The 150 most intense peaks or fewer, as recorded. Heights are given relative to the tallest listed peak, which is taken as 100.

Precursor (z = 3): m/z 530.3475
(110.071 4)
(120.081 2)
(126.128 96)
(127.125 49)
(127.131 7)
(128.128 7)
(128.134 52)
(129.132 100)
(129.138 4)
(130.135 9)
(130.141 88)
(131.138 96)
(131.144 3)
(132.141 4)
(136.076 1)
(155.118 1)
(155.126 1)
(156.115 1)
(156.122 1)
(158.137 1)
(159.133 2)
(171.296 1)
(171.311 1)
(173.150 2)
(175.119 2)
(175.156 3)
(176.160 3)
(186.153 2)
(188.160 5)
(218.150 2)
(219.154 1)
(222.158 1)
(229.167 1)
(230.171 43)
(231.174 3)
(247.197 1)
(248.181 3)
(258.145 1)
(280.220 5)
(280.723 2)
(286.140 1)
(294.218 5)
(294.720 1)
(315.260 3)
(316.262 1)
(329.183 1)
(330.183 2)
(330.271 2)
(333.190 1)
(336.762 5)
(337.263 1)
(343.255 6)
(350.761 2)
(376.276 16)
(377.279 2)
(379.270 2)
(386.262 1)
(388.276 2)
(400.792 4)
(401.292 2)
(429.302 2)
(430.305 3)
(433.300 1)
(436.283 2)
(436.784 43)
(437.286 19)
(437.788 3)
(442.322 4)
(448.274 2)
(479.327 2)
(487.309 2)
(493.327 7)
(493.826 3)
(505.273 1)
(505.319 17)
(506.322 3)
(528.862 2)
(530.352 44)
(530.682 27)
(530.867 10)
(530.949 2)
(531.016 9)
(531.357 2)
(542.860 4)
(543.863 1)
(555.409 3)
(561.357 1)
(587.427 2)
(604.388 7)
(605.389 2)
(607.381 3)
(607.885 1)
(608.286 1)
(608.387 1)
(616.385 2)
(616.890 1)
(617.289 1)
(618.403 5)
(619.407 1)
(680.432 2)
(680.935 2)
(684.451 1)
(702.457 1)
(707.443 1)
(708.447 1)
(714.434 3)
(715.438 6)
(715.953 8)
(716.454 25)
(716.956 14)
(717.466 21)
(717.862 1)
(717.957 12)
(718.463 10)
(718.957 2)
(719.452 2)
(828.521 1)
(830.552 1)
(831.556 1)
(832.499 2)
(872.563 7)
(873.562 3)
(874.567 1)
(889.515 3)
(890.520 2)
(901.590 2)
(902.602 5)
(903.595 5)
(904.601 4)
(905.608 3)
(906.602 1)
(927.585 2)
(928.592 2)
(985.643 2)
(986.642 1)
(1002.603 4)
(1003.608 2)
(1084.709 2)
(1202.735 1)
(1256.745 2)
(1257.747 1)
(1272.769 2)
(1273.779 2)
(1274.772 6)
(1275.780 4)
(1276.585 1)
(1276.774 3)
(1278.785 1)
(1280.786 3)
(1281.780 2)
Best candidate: [+229.1629]-K[+229.1629]LGDLVEK[+229.1629] (confidence 0.99)
Modifications: a TMT 6/10/11-plex tag on the N-terminus, a TMT 6/10/11-plex tag on K1 and a TMT 6/10/11-plex tag on K8
Elemental formula: C64[13C]12H132N13[15N]3O19
Precursor mass error: +2.4 ppm
Explained intensity: 68%
Protein's organism: Homo sapiens
Precursor neutral mass: 1588.021 Da
Residues whose order the peaks leave open: none
Ion assignments:
126.13,reporter
127.13,reporter
127.13,reporter
128.13,reporter
128.13,reporter
129.13,reporter
129.14,reporter
130.14,reporter
130.14,reporter
131.14,reporter
131.14,reporter
132.14,reporter isotope
230.17,tag ion
231.17,tag ion isotope
286.14,internal LGD
294.22,b1^2+
294.72,b1^2+ isotope
350.76,b2^2+
376.28,y1
377.28,y1 isotope
379.27,b3^2+
436.78,b4^2+
437.29,b4^2+ isotope
437.79,b4^2+ 2nd isotope
487.31,y2-H2O
493.33,b5^2+
493.83,b5^2+ isotope
505.32,y2
506.32,y2 isotope
542.86,b6^2+
587.43,b1
604.39,y3
605.39,y3 isotope
607.38,b7^2+
607.89,b7^2+ isotope
608.39,b7^2+ 2nd isotope
717.47,y4
832.50,y5
872.56,b4
873.56,b4 isotope
874.57,b4 2nd isotope
889.52,y6
890.52,y6 isotope
985.64,b5
986.64,b5 isotope
1002.60,y7
1003.61,y7 isotope
1084.71,b6

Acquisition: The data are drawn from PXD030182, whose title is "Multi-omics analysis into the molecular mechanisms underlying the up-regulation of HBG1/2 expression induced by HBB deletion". The sample comes from Homo sapiens. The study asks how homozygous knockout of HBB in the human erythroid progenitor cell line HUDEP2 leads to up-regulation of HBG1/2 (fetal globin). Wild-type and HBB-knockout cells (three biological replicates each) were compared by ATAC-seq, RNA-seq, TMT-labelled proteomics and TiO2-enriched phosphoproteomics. Sample details: strain: HUDEP2; material: cells; mixed conditions: wild type and HBB knockout. The sample was digested using trypsin. Data were collected with HCD fragmentation on LTQ Orbitrap.